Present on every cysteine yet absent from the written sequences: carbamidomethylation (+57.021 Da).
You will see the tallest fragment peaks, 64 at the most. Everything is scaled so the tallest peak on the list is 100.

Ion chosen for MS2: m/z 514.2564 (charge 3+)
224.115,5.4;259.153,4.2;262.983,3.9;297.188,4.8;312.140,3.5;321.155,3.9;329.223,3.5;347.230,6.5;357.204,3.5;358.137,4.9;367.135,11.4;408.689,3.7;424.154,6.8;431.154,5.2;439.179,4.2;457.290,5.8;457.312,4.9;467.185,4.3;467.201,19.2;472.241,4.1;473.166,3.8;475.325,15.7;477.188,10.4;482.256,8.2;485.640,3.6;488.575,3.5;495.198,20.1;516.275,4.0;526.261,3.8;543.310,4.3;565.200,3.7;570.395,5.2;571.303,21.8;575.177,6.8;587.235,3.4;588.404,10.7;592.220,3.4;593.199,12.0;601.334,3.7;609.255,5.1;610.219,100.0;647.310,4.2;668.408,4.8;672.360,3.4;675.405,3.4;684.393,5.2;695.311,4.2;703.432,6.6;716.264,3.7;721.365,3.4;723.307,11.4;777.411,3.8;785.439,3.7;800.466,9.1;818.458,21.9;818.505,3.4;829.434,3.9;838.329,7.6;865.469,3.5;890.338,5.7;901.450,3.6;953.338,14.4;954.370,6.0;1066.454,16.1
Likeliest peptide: HNDGADIDDLKVTK
Reliability: 0.99
PTMs: none
Molecular formula: C64H105N19O25
Calculated monoisotopic mass: 1539.7529 Da
Precursor mass error: -3.6 ppm
Bond coverage: 10 of 13
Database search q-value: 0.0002
Residues whose order the peaks leave open: H1-D3, T13-K14
Peak assignments:
224.115,a2
329.223,y3-18
347.230,y3
358.137,internal-NDGA
367.135,b3
424.154,b4
457.312,y4-18
467.201,a5
472.241,internal-DDLK
475.325,y4
477.188,b9^2
495.198,b5
570.395,y5-18
588.404,y5
592.220,b6-18
593.199,b6-17
610.219,b6
647.310,b12^2
695.311,a7
703.432,y6
723.307,b7
800.466,y7-18
818.458,y7
838.329,b8
1066.454,b10

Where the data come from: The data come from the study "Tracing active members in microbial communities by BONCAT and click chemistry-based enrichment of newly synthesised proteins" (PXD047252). Species listed for the study: Saccharomyces cerevisiae and Escherichia coli str. K-12 substr. W3110. Sample conditions: extract: newly synthesised protein eluate (amino acid-blocked streptavidin beads). Proteolysis: trypsin. For these measurements the instrument was Bruker Daltonics timsTOF series.